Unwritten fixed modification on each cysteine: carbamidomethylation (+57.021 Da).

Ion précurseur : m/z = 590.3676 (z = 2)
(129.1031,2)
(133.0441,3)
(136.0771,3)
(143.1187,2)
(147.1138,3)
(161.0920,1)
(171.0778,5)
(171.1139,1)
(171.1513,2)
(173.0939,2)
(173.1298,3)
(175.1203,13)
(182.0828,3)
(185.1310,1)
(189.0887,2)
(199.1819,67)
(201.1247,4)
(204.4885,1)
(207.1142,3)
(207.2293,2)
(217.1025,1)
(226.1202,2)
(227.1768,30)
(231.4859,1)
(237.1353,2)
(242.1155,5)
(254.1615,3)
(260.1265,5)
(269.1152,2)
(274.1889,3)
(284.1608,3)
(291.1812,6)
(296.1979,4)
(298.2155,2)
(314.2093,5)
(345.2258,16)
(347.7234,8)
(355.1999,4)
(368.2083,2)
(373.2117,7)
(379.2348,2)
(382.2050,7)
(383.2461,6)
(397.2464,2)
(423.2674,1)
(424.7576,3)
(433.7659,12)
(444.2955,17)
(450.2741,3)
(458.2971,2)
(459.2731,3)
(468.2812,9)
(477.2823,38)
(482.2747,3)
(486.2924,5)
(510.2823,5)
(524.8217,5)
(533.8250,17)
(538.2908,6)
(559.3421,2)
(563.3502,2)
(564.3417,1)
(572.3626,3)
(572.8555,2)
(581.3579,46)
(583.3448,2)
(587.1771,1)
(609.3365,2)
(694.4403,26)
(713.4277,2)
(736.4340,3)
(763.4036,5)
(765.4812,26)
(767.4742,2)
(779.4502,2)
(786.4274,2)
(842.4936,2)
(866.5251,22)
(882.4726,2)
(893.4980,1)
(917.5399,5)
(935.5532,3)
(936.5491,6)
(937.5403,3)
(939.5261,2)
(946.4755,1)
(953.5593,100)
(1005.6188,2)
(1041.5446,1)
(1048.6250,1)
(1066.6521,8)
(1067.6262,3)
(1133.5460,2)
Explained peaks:
y1+ +R: 175.1203
y2+ +V: 274.1889
y3+ +A: 345.2258
y4+ +V: 444.2955
y5+ +H: 581.3579
y5++: 291.1812
y6+ +L: 694.4403
y6++: 347.7234
y7+ +A: 765.4812
y7++: 383.2461
y8+ +T: 866.5251
y8++: 433.7659
y9+ +S: 953.5593
y9++: 477.2823
y10+ +L: 1066.6521
y10++: 533.8250
b2+ +LL: 227.1768
b3+ +S: 314.2093
b5+ +TA: 486.2924
b7+ +LH: 736.4340
b10+ +VAV: 1005.6188
y8-H2O++: 424.7576
y9-H2O+: 935.5532
y10-H2O+: 1048.6250
y10-H2O++: 524.8217
b3-H2O+: 296.1979
b4-H2O+: 397.2464
b5-H2O+: 468.2812
a2+: 199.1819
a5+: 458.2971
internal-VA-CO: 143.1187
internal-ST-CO: 161.0920
internal-ST-H2O: 171.0778
internal-VA: 171.1139
internal-TA: 173.0939
internal-LS-CO: 173.1298
internal-AL: 185.1310
internal-ST: 189.0887
internal-LS: 201.1247
internal-HV: 237.1353
internal-STA-H2O: 242.1155
internal-STA: 260.1265
internal-LSTA: 373.2117
Top hit: LLSTALHVAVR (prob. 0.99)
Modifications: none | Precursor error: +6.0 ppm | Explained intensity: 81% | Taxon: Homo sapiens | Neutral mass: 1178.721 Da

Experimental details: This sample is of Homo sapiens origin. Sample details: strain: MDA-MB-231; material: cells; genotype: stable expression of Flag-UFL1; treatment: MG132; anti-Flag pull-down of Flag-UFL1; time: 6 h MG132; extract: anti-Flag immunoprecipitate, in-gel tryptic digest. Proteolysis was carried out with trypsin. Measured on Q Exactive (HCD).